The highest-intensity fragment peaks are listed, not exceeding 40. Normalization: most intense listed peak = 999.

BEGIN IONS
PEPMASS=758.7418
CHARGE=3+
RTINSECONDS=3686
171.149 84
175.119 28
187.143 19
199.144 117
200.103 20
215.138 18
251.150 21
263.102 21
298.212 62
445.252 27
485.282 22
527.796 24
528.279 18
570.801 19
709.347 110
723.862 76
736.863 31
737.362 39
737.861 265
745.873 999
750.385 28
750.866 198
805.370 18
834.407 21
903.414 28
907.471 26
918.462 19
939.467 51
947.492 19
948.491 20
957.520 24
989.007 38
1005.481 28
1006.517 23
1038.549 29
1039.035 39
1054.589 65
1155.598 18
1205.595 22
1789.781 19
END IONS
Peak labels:
175.119,y1 +R
445.252,y4 +AQA
834.407,y7 +EM[Oxidation]I
947.492,y8 +L
939.467,y18++
989.007,y19++ +V
1038.549,y20++ +V
199.144,b2 +VV
298.212,b3 +V
907.471,y18-CH4SO++
1006.517,b20-NH3++
171.149,a2
948.491,y8 isotope
Plausible peptides:
1. VVVVGDQSAGKTSVLEM[Oxidation]IAQAR, 90%
PTMs: oxidation on M17
Monoisotopic mass: 2273.2049 Da
Matched intensity: 20%
Cleavages seen: 7 of 21
From protein: Dynamin-like GTPase OPA1, mitochondrial (OPA1, O60313)
Protein positions: 291-312
Precursor neutral mass: 2273.204 Da
Stretches of unproven order: G5-V14, E16-I18, A19-A21

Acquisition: This sample is of Homo sapiens origin. Sample conditions: strain: HEK293; material: cell lysate; extract: GFP-Trap affinity pull-down. Digest: trypsin. MS2 spectra: HCD, acquired on Q Exactive HF-X.